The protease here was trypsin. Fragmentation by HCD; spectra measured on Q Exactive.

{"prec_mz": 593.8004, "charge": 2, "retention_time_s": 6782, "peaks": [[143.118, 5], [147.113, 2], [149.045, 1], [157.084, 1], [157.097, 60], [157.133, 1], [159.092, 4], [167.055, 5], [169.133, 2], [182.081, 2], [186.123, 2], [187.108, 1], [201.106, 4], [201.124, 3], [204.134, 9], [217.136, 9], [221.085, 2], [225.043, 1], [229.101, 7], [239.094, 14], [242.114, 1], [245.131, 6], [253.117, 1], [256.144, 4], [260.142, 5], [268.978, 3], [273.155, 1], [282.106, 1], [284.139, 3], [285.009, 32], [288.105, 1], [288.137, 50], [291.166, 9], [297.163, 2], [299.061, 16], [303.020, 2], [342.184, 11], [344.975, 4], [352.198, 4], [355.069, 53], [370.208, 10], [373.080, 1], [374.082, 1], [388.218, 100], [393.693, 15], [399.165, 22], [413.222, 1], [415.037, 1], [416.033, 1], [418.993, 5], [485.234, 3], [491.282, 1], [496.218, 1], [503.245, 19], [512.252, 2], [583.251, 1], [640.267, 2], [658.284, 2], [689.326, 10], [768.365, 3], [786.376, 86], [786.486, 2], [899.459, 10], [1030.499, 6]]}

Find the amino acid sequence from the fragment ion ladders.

Precursor (2+) at m/z 593.8004: neutral mass 1185.586 Da.

In the y series, reading runs from the C-terminus and begins at water plus a proton (19.018):
y1 147.113: +128.095 = K
y2 204.134: +57.021 = G
y3 291.166: +87.032 = S
y4 388.218: +97.052 = P
y5 503.245: +115.027 = D
y6 689.326: +186.081 = W
y7 786.376: +97.050 = P
y8 899.459: +113.083 = L/I
y9 1030.499: +131.040 = M
Last y ion to MH+: 156.09 = tentatively R, or G + V, order unknown

In the b series, reading runs from the N-terminus and begins at a proton (1.007):
b(n) 157.097: +156.090 = tentatively R, or G + V, order unknown
b(n) 288.137: +131.040 = M

From these steps alone: [156.090 Da]MLPWDPSGK. Mass does not tell L from I, so L stands for either.

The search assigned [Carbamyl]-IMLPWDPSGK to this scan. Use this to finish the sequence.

The gap of 156.090 is [Carbamyl]-I, calculated 156.090.
The peptide's calculated mass is 1185.585 Da.

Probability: 90%
Assigned peaks: y1 = 147.113, b1 = 157.097, immonium W = 159.092, y2-H2O = 186.123, y2-NH3 = 187.108, y2 = 204.134, internal-ML-CO = 217.136, internal-PSG = 242.114, internal-ML = 245.131, internal-PW-CO = 256.144, a2 = 260.142, y3-H2O = 273.155, internal-PW = 284.139, b2 = 288.137, y3 = 291.166, internal-MLP = 342.184, y4-H2O = 370.208, y4 = 388.218, y7 2+ = 393.693, internal-PWD = 399.165, y5-H2O = 485.234, internal-PWDP = 496.218, y5 = 503.245, internal-LPWD = 512.252, internal-PWDPS = 583.251, internal-PWDPSG = 640.267, y6 = 689.326, y7-H2O = 768.365, y7 = 786.376, y8 = 899.459, y9 = 1030.499